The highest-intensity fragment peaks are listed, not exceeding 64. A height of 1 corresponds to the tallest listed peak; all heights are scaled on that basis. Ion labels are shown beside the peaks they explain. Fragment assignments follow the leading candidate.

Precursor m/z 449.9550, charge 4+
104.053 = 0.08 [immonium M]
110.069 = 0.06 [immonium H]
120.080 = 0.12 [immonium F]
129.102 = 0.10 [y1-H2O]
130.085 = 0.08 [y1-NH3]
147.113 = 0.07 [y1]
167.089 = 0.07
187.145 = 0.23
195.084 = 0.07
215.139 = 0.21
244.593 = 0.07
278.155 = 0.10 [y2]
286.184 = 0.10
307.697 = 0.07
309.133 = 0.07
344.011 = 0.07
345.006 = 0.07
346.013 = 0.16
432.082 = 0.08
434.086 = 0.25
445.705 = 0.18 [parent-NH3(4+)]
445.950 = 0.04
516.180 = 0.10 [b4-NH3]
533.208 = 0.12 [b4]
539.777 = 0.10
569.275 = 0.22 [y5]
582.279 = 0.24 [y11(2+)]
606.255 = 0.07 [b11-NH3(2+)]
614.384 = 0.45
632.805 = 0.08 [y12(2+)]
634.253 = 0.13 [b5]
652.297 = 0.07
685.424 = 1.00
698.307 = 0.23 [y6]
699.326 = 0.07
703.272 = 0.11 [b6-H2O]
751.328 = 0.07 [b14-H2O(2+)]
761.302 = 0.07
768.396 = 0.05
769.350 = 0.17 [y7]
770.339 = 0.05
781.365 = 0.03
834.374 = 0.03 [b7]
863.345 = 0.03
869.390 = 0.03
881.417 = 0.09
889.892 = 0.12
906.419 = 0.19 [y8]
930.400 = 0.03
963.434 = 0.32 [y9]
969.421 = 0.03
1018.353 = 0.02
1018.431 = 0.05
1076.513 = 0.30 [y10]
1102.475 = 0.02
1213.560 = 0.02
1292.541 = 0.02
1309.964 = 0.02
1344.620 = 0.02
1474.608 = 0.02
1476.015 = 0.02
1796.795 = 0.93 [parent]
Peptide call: C[Carbamidomethyl]DKETSLGHAEGSFMK
Reliability: 99%
Other candidates: -
Modified residues: carbamidomethylation on C1
Molecular formula: C74H117N21O27S2
Precursor error: +2.2 ppm
Matched intensity: 51%
Residues the ladder does not order: C1-E4, G12-F14

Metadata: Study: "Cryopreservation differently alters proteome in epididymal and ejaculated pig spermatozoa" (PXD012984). Sample species: Sus scrofa domesticus. Sample details: material: spermatozoa. For digestion, trypsin was used. Mass spectrometer used: TripleTOF 5600.